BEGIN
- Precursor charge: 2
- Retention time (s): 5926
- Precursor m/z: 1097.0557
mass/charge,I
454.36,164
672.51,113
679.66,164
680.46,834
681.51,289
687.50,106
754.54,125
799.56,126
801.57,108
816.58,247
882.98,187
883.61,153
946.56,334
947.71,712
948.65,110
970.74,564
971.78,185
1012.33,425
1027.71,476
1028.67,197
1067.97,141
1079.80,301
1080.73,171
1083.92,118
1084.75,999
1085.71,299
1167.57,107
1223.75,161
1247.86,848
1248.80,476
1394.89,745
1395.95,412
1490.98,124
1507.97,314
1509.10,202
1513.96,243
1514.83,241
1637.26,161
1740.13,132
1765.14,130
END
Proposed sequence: GIEEGAELFYGGPGK[Label:13C(6)15N(2)]PEGLEK[Label:13C(6)15N(2)] (0.99)
Chemical formula: C86[13C]12H149N19[15N]4O33; Monoisotopic mass: 2192.0972 Da; Precursor error: -0.2 ppm
Peak labels: 454.36 y4+, 680.46 y6+, 681.51 y6+ isotope, 754.54 y14++, 799.56 b8+, 816.58 y7+, 882.98 y17++, 946.56 b9+, 947.71 y18++, 970.74 y9+, 971.78 y9+ isotope, 1012.33 y19++, 1027.71 y10+, 1028.67 y10+ isotope, 1084.75 y11+, 1085.71 y11+ isotope, 1223.75 b12+, 1247.86 y12+, 1248.80 y12+ isotope, 1394.89 y13+, 1395.95 y13+ isotope, 1490.98 y14-NH3+, 1507.97 y14+, 1509.10 y14+ isotope, 1513.96 b15+, 1514.83 b15+ isotope, 1765.14 y17+

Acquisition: The analysed material came from Staphylococcus aureus subsp. aureus str. Newman. The digestion used trypsin. Ions fragmented via CID. The fragment scans are low resolution (about ±0.5 m/z).